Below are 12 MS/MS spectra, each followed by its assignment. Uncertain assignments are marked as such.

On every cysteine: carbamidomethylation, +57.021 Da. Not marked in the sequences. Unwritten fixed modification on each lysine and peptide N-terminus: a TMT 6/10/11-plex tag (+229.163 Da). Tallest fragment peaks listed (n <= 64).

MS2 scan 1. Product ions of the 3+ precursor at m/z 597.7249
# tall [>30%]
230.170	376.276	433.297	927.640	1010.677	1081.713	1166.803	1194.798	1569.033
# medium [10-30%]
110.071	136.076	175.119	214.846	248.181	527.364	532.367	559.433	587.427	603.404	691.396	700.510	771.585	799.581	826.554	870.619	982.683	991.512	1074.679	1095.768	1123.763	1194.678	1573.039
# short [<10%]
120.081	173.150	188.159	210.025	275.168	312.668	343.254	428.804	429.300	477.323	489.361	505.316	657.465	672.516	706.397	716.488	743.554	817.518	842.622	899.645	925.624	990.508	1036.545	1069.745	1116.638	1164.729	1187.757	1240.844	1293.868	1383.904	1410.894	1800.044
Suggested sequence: LKVAGM[Oxidation]LAVGK with an M+1 precursor (0.99)
Formula: C73[13C]12H151N16[15N]3O19S | Observed mass: 1790.153 Da (M+1 peak) | Residues the ladder does not order: none
Identified fragments: tag ion (230.170), y1 (376.276), b5 (927.640), b8-CH4SO (1194.798), b6-CH4SO (1010.677), y2 (433.297), y3 (532.367), b7-CH4SO (1123.763), y4 (603.404), b6 (1074.679), b4 (870.619), a3 (771.585), b2 (700.510), b3 (799.581), y5 (716.488), b9-CH4SO (1293.868), b7 (1187.757), a5 (899.645), a4 (842.622), b1 (343.254), a2 (672.516), y10-CH4SO (1383.904)

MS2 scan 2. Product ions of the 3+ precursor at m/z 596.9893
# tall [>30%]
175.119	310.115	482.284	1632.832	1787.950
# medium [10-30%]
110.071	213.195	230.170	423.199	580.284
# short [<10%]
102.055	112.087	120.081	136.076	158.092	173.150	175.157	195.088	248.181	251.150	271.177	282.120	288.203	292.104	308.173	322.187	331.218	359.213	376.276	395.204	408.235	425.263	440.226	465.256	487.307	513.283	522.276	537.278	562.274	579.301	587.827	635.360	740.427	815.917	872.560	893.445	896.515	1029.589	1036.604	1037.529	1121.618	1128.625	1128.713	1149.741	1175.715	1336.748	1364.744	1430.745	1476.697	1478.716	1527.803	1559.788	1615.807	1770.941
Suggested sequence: EYIEENKYSR (0.99)
Formula: C74[13C]8H127N17[15N]2O25 | Observed mass: 1787.946 Da | Cleavage: one end was not made by the enzyme | Residues the ladder does not order: N6-K7
Identified fragments: y1 (175.119), tag ion (230.170), immonium Y (136.076), b2 (522.276), b7 (1364.744), y9 (1430.745), b8 (1527.803), y5 (896.515), b1 (359.213), y1-NH3 (158.092), immonium E (102.055), b3 (635.360), y6^2 (513.283), immonium R-NH3 (112.087), b5 (893.445), a7 (1336.748), a1 (331.218)

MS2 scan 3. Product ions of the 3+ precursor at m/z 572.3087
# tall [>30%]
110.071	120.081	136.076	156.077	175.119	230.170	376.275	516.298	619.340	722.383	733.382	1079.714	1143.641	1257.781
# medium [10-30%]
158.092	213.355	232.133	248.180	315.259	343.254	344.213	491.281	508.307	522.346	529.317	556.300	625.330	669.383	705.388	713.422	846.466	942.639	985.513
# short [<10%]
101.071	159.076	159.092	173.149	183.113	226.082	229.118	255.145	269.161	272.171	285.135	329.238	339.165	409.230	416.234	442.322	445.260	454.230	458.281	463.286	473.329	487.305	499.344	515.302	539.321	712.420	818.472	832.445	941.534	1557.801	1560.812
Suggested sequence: NFQNIFPPSATLH (0.99)
Formula: C77[13C]4H120N19[15N]O21 | Observed mass: 1713.904 Da | Cleavage: one end was not made by the enzyme | Residues the ladder does not order: P8-T11
Identified fragments: tag ion (230.170), immonium F (120.081), b4 (733.382), immonium H (110.071), b3 (619.340), y7 (722.383), y1 (156.077), b2 (491.281), b1 (344.213), b5 (846.466), a4 (705.388), y6 (625.330), a5 (818.472), y2 (269.161), a2 (463.286), int(PPSAT) (454.230), immonium Q (101.071)

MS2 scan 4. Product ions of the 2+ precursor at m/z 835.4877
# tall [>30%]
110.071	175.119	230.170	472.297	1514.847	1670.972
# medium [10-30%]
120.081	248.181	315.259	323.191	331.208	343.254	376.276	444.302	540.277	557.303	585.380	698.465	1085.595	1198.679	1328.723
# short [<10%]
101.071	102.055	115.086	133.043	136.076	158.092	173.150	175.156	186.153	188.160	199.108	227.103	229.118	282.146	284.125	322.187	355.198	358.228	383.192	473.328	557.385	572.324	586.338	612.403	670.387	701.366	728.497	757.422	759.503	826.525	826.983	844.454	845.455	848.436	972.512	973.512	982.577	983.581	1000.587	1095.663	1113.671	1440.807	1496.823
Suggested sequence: LEIIQSSLPEGVR (0.99)
Formula: C71[13C]4H129N18[15N]O23 | Observed mass: 1668.961 Da | Cleavage: one end was not made by the enzyme | Residues the ladder does not order: P9-E10, G11-V12
Identified fragments: tag ion (230.170), b2 (472.297), y1 (175.119), y3 (331.208), b3 (585.380), b1 (343.254), y10 (1085.595), a1 (315.259), y5-NH3 (540.277), b4 (698.465), y11 (1198.679), y5 (557.303), a2 (444.302), y1-NH3 (158.092), int(PEG) (284.125), b5 (826.525), b7 (1000.587), int(PEGV) (383.192), a3 (557.385), immonium E (102.055), immonium Q (101.071), y9 (972.512), b8 (1113.671), y8 (844.454), b8-H2O (1095.663), y7 (757.422), y6 (670.387), b7-H2O (982.577)

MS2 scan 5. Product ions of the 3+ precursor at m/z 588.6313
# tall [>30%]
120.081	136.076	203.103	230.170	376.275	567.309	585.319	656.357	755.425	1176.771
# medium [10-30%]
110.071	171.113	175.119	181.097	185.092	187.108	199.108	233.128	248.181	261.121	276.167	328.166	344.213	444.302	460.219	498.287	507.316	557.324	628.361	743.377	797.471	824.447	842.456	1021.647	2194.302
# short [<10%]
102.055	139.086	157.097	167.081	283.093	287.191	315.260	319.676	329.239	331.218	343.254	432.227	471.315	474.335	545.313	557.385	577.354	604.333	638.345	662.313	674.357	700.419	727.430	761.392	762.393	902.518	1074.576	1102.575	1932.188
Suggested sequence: GGPGSAVSPYPTFNPS (0.99)
Formula: C77[13C]4H119N18[15N]O25 | Observed mass: 1762.872 Da | Cleavage: one end was not made by the enzyme | Residues the ladder does not order: P3-G4, P9-Y10, P11-N14, P15-S16
Identified fragments: b6 (656.357), y2 (203.103), tag ion (230.170), b5 (585.319), immonium F (120.081), b5-H2O (567.309), immonium Y (136.076), b7 (755.425), a6 (628.361), b8 (842.456), int(PY-CO) (233.128), int(PT-H2O) (181.097), int(PTFN) (460.219), b4 (498.287), int(PY) (261.121), a5 (557.324), int(PT) (199.108), b2 (344.213), int(AV) (171.113), y2-H2O (185.092), b8-H2O (824.447), int(VS) (187.108), b6-H2O (638.345), a7 (727.430), b1 (287.191), b10 (1102.575), a10 (1074.576), y6 (662.313)

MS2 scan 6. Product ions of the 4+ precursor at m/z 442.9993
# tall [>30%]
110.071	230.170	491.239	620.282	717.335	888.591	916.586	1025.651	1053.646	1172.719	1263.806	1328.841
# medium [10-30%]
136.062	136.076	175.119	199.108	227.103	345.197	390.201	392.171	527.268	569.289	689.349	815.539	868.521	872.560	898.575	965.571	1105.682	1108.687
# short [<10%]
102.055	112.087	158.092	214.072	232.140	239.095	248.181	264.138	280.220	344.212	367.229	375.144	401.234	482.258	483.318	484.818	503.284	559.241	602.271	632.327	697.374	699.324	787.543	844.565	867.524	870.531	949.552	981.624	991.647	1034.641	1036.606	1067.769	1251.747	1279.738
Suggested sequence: no confident match
Observed mass: 1767.968 Da

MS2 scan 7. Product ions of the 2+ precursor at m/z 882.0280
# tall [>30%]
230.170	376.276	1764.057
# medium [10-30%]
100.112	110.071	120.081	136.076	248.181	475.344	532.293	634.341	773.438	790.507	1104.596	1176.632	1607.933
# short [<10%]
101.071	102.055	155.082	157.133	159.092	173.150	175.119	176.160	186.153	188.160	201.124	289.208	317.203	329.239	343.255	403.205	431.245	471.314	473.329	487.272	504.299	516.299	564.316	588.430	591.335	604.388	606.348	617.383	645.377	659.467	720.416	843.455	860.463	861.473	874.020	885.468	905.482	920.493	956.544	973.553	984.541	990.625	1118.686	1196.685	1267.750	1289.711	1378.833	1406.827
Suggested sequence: SNTIQSIMAIVK (0.99)
Formula: C72[13C]8H141N17[15N]2O22S | Observed mass: 1762.041 Da | Cleavage: one end was not made by the enzyme | Residues the ladder does not order: none
Identified fragments: tag ion (230.170), y1 (376.276), y2 (475.344), b3 (532.293), b5 (773.438), b8 (1104.596), y5 (790.507), b4 (645.377), b7 (973.553), y7 (990.625), a4 (617.383), y4 (659.467), y3 (588.430), a3 (504.299), immonium Q (101.071), b2 (431.245), b6 (860.463), b1 (317.203), a1 (289.208), y8 (1118.686)

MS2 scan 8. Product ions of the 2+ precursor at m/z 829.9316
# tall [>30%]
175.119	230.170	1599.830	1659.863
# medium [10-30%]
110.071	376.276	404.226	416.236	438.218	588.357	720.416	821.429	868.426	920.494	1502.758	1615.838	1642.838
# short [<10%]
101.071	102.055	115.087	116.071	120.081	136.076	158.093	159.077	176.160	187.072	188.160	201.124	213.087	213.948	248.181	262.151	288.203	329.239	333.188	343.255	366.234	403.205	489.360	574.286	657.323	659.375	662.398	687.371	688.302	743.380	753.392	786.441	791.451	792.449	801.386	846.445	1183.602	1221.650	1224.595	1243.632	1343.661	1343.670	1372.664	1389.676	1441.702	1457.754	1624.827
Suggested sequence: ADTLTDEINFLR with a sodium ion in place of a proton (+21.982 Da) (unlocalised) (0.90)
Observed mass: 1657.849 Da
Identified fragments: tag ion (230.170), y1 (175.119), precursor-NH3^2 (821.429), b2 (438.218), b6 (868.426), immonium F (120.081), y6 (791.451), immonium E (102.055), y1-NH3 (158.093), b9 (1224.595), y10 (1221.650), b5 (753.392), y5 (662.398), y2 (288.203)

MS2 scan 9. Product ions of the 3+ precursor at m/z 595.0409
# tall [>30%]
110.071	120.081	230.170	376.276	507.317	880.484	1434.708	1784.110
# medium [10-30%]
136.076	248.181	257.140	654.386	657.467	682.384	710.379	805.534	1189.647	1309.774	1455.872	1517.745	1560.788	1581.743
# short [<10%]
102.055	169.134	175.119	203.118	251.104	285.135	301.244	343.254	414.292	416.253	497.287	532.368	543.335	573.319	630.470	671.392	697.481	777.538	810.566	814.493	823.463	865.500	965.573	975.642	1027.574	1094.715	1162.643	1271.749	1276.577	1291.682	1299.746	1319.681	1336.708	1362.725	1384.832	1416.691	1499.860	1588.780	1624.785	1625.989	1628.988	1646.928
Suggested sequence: KAFIGFEGVK (0.70) or other (0.30)
Observed mass: 1782.101 Da
Identified fragments: tag ion (230.170), y1 (376.276), immonium F (120.081), b3 (805.534), a3 (777.538), y3 (532.368), b5 (975.642), y6 (865.500), immonium E (102.055), a2 (630.470)

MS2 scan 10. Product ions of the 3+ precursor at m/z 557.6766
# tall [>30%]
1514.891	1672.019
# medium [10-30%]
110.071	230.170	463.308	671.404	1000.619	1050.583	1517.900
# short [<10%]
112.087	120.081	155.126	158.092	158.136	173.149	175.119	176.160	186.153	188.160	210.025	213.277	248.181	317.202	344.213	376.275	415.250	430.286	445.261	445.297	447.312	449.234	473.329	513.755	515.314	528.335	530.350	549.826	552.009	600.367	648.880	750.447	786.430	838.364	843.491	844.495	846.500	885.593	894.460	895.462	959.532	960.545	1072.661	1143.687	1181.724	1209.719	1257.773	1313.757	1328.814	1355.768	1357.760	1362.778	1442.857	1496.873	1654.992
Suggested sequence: NALKDAHSK (0.99)
Formula: C65[13C]12H130N17[15N]3O20 | Observed mass: 1670.008 Da | Cleavage: one end was not made by the enzyme | Residues the ladder does not order: none
Identified fragments: tag ion (230.170), b5 (1000.619), immonium H (110.071), y2 (463.308), y4 (671.404), y1 (376.275), y3 (600.367), b1 (344.213), y5 (786.430), b2 (415.250), y2-H2O (445.297), b4 (885.593), b3 (528.335), y6 (1143.687)

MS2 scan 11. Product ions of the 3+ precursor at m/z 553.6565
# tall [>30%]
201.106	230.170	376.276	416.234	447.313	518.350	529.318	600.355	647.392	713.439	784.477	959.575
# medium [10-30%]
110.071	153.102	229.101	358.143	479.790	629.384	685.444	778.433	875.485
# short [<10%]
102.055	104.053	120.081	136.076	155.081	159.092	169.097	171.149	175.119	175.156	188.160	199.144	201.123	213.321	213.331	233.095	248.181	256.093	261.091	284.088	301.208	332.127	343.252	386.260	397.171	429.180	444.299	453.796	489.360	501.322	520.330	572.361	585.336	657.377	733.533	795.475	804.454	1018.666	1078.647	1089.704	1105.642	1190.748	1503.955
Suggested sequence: ADIALAPMEAAK (0.99)
Formula: C68[13C]8H129N15[15N]2O21S | Observed mass: 1657.948 Da | Cleavage: one end was not made by the enzyme | Residues the ladder does not order: none
Identified fragments: b4 (600.355), b5 (713.439), y1 (376.276), y3 (518.350), b6 (784.477), y2 (447.313), y4 (647.392), b2 (416.234), tag ion (230.170), int(PM-CO) (201.106), b3 (529.318), int(PM) (229.101), y6 (875.485), y5 (778.433), int(PME) (358.143), y4-H2O (629.384), a5 (685.444), a4 (572.361), int(ME) (261.091), immonium M (104.053), immonium E (102.055), a3 (501.322), b1 (301.208), int(APME) (429.180), int(AP) (169.097), int(ME-CO) (233.095), int(MEA) (332.127)

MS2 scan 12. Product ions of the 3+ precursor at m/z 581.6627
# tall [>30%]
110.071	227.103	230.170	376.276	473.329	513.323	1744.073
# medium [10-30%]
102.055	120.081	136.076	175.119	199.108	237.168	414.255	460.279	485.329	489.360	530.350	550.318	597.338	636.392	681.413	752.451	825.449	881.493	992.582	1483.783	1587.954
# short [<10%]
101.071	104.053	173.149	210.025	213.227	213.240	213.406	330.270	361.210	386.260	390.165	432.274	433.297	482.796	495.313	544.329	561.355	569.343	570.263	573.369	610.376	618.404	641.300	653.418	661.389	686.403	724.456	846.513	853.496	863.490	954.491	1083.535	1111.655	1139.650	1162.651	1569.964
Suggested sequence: PSVPAAEPEYPK (0.99)
Formula: C75[13C]8H129N15[15N]2O23 | Observed mass: 1741.966 Da | Cleavage: one end was not made by the enzyme | Residues the ladder does not order: P1-S2, P8-E9
Identified fragments: y2 (473.329), tag ion (230.170), b3 (513.323), y1 (376.276), b5 (681.413), immonium Y (136.076), a3 (485.329), b2 (414.255), b7 (881.493), b6 (752.451), y3 (636.392), immonium E (102.055), y2^2 (237.168), b4 (610.376), a6 (724.456), b7-H2O (863.490), a2 (386.260), b3-H2O (495.313), a5 (653.418), int(PEY) (390.165), a7 (853.496)

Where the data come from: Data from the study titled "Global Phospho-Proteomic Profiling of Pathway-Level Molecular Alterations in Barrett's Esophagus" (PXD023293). Biological source: Homo sapiens. Protein cleavage by trypsin. The instrument in this experiment was Q Exactive HF-X. These are deconvoluted peaks, so an ion of higher charge, the precursor included, can appear at its 1+ m/z.